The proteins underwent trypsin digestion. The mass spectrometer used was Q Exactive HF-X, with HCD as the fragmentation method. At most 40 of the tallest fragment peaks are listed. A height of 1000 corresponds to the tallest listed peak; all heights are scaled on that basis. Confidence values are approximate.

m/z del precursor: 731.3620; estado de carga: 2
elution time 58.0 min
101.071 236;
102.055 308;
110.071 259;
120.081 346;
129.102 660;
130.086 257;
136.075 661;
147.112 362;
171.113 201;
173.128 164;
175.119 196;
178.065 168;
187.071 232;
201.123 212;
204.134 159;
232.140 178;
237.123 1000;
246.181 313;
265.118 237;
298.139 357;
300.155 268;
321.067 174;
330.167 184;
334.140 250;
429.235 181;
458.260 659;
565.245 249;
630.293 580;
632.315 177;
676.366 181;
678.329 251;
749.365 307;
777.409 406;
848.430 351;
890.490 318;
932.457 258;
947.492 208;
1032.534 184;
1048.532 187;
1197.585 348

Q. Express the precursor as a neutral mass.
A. Taking the proton mass 1.00728 off the m/z and then multiplying by 2 gives 1460.709 Da.

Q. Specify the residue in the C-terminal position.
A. Lysine, K.

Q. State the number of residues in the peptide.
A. The peptide is 13 residues long.

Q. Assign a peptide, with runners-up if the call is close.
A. TYSYVVAISSDEK (prob. 99%)

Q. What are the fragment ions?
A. 102.055: imm(E), 129.102: y1-H2O, 130.086: y1-NH3, 136.075: imm(Y), 147.112: y1, 237.123: a2, 265.118: b2, 334.140: b3-H2O, 565.245: y5, 678.329: y6, 749.365: y7, 848.430: y8

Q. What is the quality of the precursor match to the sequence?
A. Against the calculated m/z of 731.3590, the error is +4.1 ppm.

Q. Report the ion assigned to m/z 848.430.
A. m/z 848.430 is y8: the last 8 residues (VAISSDEK), charge 1+.

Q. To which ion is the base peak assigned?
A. m/z 237.123 is due to a2, that is, the first 2 residues (TY), charge 1+, minus CO.

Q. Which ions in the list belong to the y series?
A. y1, y5, y6, y7 and y8.